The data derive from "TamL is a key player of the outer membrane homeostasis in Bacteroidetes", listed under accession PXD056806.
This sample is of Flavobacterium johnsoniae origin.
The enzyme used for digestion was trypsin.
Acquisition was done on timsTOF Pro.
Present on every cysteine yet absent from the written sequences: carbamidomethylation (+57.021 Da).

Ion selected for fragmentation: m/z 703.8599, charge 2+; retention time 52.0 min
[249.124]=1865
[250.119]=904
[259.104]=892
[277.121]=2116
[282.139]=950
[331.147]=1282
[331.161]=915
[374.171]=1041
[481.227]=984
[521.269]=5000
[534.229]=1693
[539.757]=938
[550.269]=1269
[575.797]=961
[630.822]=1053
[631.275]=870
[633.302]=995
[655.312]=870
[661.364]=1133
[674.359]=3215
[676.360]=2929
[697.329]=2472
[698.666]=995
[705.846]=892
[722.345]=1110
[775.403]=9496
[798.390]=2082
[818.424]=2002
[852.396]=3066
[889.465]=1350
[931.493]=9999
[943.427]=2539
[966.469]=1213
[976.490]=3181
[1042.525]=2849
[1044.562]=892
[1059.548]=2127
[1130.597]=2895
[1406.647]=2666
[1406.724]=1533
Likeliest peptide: EFAQGVTPMEVAK
Certainty: high, 90%
Not ruled out: -
Modifications: none; Monoisotopic mass: 1405.6912 Da; Error: +10.0 ppm; Bond coverage: 5 of 12; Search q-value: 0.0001; Source protein: Threonine--tRNA ligase (thrS, A5FP01); Protein positions: 13-25; Measured neutral mass: 1405.705 Da; Order taken from the database: E1-F2, G5-V6, P8-K13
Ion assignments: 249.124 a2, 259.104 b2-H2O, 277.121 b2, 521.269 y10-H2O++, 630.822 y12-NH3++, 674.359 y6, 775.403 y7, 931.493 y9, 943.427 b9-H2O, 1042.525 y10-NH3, 1059.548 y10, 1130.597 y11